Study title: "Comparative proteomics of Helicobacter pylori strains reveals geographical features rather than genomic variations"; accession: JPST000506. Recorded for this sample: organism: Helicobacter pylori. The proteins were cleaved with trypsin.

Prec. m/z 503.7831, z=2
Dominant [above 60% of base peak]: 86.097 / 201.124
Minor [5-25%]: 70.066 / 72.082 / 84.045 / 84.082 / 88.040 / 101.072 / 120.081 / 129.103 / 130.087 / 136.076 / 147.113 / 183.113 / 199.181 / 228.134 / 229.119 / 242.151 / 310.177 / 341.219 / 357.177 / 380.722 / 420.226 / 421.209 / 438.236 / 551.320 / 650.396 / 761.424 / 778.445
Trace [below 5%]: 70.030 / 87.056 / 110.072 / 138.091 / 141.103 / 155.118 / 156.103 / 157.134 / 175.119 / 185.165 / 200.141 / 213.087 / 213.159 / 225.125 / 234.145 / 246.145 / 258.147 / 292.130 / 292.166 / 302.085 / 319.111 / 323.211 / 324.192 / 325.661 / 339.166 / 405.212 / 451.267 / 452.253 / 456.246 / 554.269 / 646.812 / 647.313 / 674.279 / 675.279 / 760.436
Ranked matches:
* DLQVLQYK - 99%
Calculated mass: 1005.5495 Da | Mass error: +2.1 ppm | Explained intensity: 76% | Precursor neutral mass: 1005.552 Da | Residues whose order the peaks leave open: D1-L2
Annotation:
72.08  immonium V
84.05  immonium Q-NH3
84.08  immonium K-NH3
86.10  immonium L/I
88.04  a1+
101.07  immonium Q
129.10  y1-H2O+
130.09  y1-NH3+
136.08  immonium Y
147.11  y1+
185.17  VL-CO internal
200.14  QV-CO internal
201.12  a2+
213.16  VL internal
228.13  QV internal
229.12  b2+
242.15  LQ internal
292.13  QY internal
292.17  y2-H2O+
310.18  y2+
339.17  b3-H2O+
341.22  LQV internal
357.18  b3+
405.21  LQY internal
420.23  y3-H2O+
421.21  y3-NH3+
438.24  y3+
456.25  b4+
551.32  y4+
761.42  y6-NH3+
778.45  y6+